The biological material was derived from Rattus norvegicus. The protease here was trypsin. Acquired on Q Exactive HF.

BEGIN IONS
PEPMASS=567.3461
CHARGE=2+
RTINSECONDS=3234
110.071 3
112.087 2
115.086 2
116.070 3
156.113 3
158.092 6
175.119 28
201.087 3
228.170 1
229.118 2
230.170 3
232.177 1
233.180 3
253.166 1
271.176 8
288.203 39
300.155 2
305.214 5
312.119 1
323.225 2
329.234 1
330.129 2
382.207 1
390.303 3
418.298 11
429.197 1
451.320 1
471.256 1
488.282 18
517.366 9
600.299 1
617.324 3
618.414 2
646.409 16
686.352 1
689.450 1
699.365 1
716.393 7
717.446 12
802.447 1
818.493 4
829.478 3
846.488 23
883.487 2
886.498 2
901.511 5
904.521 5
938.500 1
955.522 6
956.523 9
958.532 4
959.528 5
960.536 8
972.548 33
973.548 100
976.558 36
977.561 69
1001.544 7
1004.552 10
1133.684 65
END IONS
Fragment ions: y1+ +R 175.119, y2+ +L 288.203, y4+ +AE 488.282, y5+ +E 617.324, y6+ +V 716.393, b1+ +(tmtpro)-L 418.298, b2+ +V 517.366, b3+ +E 646.409, b4+ +A 717.446, b5+ +E 846.488, y1-NH3+ 158.092, y2-NH3+ 271.176, y4-NH3+ 471.256, y5-NH3+ 600.299, y6-NH3+ 699.365, a1+ 390.303, a3+ 618.414, a4+ 689.450, a5+ 818.493, precursor+ 1133.684, VEA internal 300.155, EAE-H2O internal 312.119, EAE internal 330.129, VEAE internal 429.197, imm(R-NH3) 112.087, whole tag 305.214
Proposed sequence: (tmtpro)-LVEAELR
How sure: high, 99%
Elemental formula: C44[13C]7H89N11[15N]2O15
Theoretical neutral mass: 1132.6777 Da
Precursor mass error: -0.0 ppm
Backbone bonds with an ion: 6 of 6
From protein: Protein phosphatase 1 regulatory subunit 21 (Ppp1r21, F1LYZ8)